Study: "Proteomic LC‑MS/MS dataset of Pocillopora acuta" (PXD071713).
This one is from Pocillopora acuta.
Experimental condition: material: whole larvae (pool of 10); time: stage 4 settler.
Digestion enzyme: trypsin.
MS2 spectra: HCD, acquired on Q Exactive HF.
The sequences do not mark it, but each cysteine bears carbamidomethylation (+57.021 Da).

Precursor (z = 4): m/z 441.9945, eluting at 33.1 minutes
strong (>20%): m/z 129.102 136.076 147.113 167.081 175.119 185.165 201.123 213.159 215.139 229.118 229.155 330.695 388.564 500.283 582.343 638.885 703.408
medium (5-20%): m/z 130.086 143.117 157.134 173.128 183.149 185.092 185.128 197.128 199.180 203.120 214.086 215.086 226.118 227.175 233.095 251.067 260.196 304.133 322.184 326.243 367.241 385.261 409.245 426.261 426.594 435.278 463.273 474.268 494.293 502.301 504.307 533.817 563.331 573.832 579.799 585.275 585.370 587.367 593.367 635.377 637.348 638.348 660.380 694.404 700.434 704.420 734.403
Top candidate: EMVELPLRHPQLFR, probability 99%
Cleavages seen: 9 of 13 | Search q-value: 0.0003
Annotation:
175.119,y1
322.184,y2
563.331,y4
660.380,y5
330.695,y5^2+
533.817,y8^2+
582.343,y9^2+
388.564,y9^3+
638.885,y10^2+
426.261,y10^3+
703.408,y11^2+
502.301,y12^3+
573.832,y9-NH3^2+
694.404,y11-H2O^2+
233.095,a2
504.307,int. PLRH
426.594,y10^3+ M+1